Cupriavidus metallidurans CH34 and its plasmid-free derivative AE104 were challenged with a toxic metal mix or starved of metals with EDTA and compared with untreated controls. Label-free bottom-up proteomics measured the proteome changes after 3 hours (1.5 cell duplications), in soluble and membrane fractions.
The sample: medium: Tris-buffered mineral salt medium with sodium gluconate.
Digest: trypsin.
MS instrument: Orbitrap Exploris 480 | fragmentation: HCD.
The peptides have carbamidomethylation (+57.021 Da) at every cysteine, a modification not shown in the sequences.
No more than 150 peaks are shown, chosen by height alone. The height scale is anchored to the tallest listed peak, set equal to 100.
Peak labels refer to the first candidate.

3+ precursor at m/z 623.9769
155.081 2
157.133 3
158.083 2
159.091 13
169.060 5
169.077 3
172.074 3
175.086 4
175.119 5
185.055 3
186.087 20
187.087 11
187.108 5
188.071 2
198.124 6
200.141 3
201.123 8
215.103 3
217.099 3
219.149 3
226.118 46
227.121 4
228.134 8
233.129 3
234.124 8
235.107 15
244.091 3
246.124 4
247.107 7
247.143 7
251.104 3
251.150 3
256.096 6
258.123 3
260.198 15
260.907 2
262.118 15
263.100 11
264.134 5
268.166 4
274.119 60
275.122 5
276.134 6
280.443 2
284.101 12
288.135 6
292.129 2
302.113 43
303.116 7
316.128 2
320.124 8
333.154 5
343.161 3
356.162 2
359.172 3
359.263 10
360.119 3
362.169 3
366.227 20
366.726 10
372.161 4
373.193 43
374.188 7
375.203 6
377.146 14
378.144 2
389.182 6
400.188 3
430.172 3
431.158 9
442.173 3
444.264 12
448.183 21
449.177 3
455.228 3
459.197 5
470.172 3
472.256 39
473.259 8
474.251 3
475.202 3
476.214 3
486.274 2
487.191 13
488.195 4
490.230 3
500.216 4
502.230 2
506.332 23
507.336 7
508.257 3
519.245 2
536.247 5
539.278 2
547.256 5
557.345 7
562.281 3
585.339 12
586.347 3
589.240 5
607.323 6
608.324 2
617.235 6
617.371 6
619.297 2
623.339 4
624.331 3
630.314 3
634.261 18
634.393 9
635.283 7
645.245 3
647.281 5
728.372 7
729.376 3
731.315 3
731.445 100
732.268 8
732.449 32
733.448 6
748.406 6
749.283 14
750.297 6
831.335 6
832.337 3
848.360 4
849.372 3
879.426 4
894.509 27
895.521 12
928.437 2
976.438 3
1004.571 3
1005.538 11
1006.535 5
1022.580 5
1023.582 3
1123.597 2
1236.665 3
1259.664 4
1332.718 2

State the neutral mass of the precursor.
1868.909 Da, calculated as (m/z − 1.00728) × 3.

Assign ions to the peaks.
y2 at 260.198, y3 at 359.263, y4 at 506.332, y5 at 634.393, y6 at 731.445, y6 2+ at 366.227, y7 at 894.509, y8 at 1022.580, y10 at 1236.665, b2 at 302.113, b4 at 487.191, b5 at 634.261, b6 at 749.283, b7 at 848.360, y5-NH3 at 617.371, y8-NH3 at 1005.538, b2-H2O at 284.101, b4-NH3 at 470.172, b5-NH3 at 617.235, b6-NH3 at 732.268, b7-NH3 at 831.335, a2 at 274.119, a4 at 459.197, int(AN) at 186.087, int(DV-CO) at 187.108, int(PQ-CO) at 198.124, int(VQ-CO) at 200.141, int(DV) at 215.103, int(FV-CO) at 219.149, int(PQ) at 226.118, int(VQ) at 228.134, int(NF-CO) at 234.124, int(FD-CO) at 235.107, int(FV) at 247.143, int(WA) at 258.123, int(NF) at 262.118, int(FD) at 263.100, int(QY-CO) at 264.134, int(QF) at 276.134, int(QY) at 292.129, int(ANF) at 333.154, int(DVQ) at 343.161, int(FDV) at 362.169, int(QFV) at 375.203, int(NFD) at 377.146, int(QYP) at 389.182, int(ANFD) at 448.183, int(PQFV) at 472.256, int(NFDV) at 476.214, int(FDVQ) at 490.230, int(YPQF) at 536.247, int(PQFVL) at 585.339, imm(W) at 159.091, int(PQ) M+1 at 227.121, a2 M+1 at 275.122, b2 M+1 at 303.116, y6 2+ M+1 at 366.726, int(PQFV) M+1 at 473.259, b4 M+1 at 488.195, y4 M+1 at 507.336, int(PQFVL) M+1 at 586.347, y6 M+1 at 732.449, y6 M+2 at 733.448, b7-NH3 M+1 at 832.337, y7 M+1 at 895.521, y8-NH3 M+1 at 1006.535, y8 M+1 at 1023.582

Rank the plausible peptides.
{"DWANFDVQYPQFVLK": "99%"}